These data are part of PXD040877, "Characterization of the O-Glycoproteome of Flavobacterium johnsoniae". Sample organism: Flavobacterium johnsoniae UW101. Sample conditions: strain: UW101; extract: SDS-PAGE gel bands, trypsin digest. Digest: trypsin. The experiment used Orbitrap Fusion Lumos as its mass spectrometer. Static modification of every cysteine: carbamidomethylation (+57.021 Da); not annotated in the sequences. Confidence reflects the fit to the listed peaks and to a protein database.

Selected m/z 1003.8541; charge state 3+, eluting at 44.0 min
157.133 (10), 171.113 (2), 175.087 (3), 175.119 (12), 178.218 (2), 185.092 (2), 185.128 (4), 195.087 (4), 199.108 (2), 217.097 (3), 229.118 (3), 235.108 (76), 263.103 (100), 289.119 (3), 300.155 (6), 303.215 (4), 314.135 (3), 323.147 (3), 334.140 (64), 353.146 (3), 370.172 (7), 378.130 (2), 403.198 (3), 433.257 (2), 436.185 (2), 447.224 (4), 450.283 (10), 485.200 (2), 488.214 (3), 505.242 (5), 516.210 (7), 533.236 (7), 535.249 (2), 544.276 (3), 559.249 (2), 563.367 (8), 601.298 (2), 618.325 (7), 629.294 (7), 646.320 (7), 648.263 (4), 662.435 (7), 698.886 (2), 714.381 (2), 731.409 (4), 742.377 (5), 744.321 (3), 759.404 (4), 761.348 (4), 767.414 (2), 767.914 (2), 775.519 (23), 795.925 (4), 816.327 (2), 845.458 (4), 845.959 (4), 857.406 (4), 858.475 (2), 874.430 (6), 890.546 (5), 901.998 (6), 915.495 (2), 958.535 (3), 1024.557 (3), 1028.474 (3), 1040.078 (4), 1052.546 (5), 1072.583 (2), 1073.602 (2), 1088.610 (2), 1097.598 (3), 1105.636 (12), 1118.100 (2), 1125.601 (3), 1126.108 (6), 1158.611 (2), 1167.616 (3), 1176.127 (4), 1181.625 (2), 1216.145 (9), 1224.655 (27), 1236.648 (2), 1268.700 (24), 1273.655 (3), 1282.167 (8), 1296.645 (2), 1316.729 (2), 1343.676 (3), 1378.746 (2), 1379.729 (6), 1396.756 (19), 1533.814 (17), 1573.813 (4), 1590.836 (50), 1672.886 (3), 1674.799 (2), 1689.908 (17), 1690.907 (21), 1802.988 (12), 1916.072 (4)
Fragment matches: {"y(1)": 175.119, "y(2)": 303.215, "y(3)": 450.283, "y(4)": 563.367, "y(5)": 662.435, "y(6)": 775.519, "y(7)": 890.546, "y(9)": 1105.636, "y(10)": 1268.700, "y(11)": 1396.756, "y(11)^2": 698.886, "y(12)": 1533.814, "y(12)^2": 767.414, "y(13)": 1590.836, "y(13)^2": 795.925, "y(14)": 1689.908, "y(14)^2": 845.458, "y(15)": 1802.988, "y(15)^2": 901.998, "y(16)": 1916.072, "y(16)^2": 958.535, "y(17)^2": 1040.078, "y(19)^2": 1125.601, "y(20)^2": 1176.127, "y(21)^2": 1224.655, "y(22)^2": 1282.167, "b(2)": 263.103, "b(3)": 334.140, "b(4)": 447.224, "y(3)-17": 433.257, "y(9)-17": 1088.610, "y(11)-18": 1378.746, "y(11)-17": 1379.729, "y(13)-17": 1573.813, "y(14)-17": 1672.886, "y(20)-17^2": 1167.616, "y(21)-17^2": 1216.145, "y(22)-17^2": 1273.655, "a(2)": 235.108, "internal AI-28": 157.133, "internal PT-28": 171.113, "internal AI": 185.128, "internal GH": 195.087, "internal PT": 199.108, "internal ID": 229.118, "internal AID": 300.155, "internal DPT": 314.135, "internal GHQ": 323.147, "internal PTGN": 370.172, "internal TGNY": 436.185, "internal PTGNY": 533.236, "internal PTGNYL": 646.320, "y(12)^2 iso1": 767.914, "y(14)^2 iso1": 845.959, "y(19)^2 iso1": 1126.108, "y(14) iso1": 1690.907}
Matches:
1. DFAIDPTGNYLLVGHQYTNDIVIFKR (99%)
PTMs: none; Share of listed intensity explained: 83%; Bonds covered: 22 of 25; Protein: 6-phosphogluconolactonase (Fjoh_2451, A5FH49); Protein positions: 318-343; Organism: Flavobacterium johnsoniae; Precursor neutral mass: 3008.540 Da; Order taken from the database: D1-F2, G8-N9, T18-N19